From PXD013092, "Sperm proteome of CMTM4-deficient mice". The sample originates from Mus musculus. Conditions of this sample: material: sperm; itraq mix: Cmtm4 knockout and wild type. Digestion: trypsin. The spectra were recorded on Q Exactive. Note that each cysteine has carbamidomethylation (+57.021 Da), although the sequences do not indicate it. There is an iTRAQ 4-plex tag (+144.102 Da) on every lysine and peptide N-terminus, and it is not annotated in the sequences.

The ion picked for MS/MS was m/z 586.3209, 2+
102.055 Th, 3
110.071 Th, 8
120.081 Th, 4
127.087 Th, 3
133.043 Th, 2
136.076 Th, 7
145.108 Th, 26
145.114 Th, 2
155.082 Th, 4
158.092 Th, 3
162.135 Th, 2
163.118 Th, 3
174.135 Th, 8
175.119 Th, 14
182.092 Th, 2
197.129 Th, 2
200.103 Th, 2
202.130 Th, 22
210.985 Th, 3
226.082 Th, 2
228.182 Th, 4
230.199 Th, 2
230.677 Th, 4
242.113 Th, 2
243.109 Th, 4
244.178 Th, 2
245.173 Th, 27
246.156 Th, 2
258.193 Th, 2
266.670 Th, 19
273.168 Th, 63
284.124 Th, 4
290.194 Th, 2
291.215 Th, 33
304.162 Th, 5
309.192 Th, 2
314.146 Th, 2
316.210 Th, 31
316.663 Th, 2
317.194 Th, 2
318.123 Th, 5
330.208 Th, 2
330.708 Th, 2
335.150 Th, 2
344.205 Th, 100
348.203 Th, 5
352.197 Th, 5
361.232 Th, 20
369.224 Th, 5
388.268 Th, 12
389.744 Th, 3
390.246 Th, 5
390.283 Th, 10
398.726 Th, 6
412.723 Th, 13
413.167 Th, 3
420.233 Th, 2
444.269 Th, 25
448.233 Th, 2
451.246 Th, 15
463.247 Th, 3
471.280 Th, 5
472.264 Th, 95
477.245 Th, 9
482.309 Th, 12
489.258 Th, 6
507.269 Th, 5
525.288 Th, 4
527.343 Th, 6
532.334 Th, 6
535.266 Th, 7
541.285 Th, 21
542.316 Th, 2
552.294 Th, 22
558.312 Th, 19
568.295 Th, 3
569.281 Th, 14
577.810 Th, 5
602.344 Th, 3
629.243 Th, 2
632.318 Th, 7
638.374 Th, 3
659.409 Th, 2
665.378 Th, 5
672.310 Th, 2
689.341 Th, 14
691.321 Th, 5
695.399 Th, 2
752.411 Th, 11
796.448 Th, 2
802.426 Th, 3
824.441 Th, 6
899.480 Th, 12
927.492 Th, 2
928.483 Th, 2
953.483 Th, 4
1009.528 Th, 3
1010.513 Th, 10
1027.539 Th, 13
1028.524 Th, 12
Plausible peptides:
  QFSITCK, 0.99
PTMs: only the fixed ones
Precursor mass error: -3.3 ppm
Share of listed intensity explained: 26%
Cleavages seen: 6 of 6
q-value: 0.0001
Precursor neutral mass: 1170.627 Da
Identified fragments: 120.081 is immonium F, 133.043 is immonium C(cam), 145.108 is tag ion, 245.173 is a1, 273.168 is b1, 291.215 is y1, 420.233 is b2, 451.246 is y2, 489.258 is b3-H2O, 507.269 is b3, 535.266 is y3-NH3, 552.294 is y3, 577.810 is prec-NH3++, 602.344 is b4-H2O, 665.378 is y4, 752.411 is y5, 899.480 is y6